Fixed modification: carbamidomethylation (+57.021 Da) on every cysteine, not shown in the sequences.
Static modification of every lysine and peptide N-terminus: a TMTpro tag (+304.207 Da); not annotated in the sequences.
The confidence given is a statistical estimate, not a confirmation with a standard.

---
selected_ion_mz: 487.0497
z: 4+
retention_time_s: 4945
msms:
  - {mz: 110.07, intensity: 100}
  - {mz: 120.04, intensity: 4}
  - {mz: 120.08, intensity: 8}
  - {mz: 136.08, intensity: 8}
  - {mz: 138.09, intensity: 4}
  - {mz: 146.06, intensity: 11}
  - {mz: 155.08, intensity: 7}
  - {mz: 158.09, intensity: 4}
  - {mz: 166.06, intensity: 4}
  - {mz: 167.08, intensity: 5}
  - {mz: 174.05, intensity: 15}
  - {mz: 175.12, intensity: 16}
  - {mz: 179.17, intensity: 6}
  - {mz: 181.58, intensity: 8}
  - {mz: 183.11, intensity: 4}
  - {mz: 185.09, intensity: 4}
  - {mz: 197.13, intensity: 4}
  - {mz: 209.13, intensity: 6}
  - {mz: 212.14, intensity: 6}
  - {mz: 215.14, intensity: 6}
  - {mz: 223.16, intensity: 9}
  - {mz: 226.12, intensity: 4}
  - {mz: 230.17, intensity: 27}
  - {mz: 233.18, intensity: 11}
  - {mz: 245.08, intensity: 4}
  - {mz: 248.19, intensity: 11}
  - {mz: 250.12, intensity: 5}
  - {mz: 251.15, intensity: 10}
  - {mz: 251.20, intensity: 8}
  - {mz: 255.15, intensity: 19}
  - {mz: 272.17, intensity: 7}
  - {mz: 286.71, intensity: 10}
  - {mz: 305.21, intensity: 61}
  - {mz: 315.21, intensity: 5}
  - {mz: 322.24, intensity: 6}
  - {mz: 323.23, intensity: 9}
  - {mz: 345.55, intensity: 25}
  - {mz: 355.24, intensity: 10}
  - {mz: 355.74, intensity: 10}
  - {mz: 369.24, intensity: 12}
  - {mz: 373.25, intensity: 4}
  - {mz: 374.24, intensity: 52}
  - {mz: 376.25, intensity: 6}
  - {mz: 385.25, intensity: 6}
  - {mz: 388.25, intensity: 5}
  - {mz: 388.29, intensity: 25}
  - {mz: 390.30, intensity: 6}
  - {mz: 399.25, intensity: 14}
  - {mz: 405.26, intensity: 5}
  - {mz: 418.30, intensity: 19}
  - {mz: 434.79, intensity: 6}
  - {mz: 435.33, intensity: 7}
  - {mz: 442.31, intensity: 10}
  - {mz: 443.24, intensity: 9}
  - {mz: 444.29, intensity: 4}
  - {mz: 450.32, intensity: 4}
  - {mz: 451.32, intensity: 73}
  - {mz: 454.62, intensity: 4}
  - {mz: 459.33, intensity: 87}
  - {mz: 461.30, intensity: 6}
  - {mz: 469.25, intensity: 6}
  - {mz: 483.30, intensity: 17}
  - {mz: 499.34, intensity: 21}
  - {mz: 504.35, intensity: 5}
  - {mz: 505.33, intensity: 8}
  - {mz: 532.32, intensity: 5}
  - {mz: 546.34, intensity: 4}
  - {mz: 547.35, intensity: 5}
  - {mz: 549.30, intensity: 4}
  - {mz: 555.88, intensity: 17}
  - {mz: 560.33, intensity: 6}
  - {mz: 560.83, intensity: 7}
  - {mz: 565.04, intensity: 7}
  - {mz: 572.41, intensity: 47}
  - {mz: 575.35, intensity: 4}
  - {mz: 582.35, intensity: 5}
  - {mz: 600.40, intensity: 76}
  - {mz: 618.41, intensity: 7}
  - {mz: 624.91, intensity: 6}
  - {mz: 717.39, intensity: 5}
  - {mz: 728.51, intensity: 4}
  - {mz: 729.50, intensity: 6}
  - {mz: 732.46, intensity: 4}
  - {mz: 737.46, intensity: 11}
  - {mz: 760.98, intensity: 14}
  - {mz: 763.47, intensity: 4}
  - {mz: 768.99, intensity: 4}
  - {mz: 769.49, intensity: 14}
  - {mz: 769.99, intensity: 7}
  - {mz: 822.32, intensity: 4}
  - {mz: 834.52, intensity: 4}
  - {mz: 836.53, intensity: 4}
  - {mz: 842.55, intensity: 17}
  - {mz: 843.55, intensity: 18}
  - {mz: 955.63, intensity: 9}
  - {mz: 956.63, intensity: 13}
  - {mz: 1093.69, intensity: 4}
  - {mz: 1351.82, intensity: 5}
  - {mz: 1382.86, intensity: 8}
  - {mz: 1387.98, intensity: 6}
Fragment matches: y1 +K (451.32), y2^2 +K (442.31), y3^2 +N (499.34), y4^2 +I (555.88), b1 +L (418.30), b3-H3PO4 (600.40), b4-H3PO4 (737.46), b4-H3PO4^2 (369.24), a1 (390.30), immonium H (110.07), whole tag (305.21)
Best hit: LS[Phospho]IHINKK, 99%
Mods: phosphorylation on S2
Chemical formula: C67[13C]21H153N16[15N]6O23P
Calculated monoisotopic mass: 1944.1743 Da
Matched intensity: 32%

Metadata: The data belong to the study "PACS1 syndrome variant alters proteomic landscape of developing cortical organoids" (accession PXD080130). The sample derives from Homo sapiens. The sample: material: cortical organoids. The peptides come from proteins digested with trypsin. The instrument in this experiment was Orbitrap Fusion Lumos; ions were fragmented by HCD.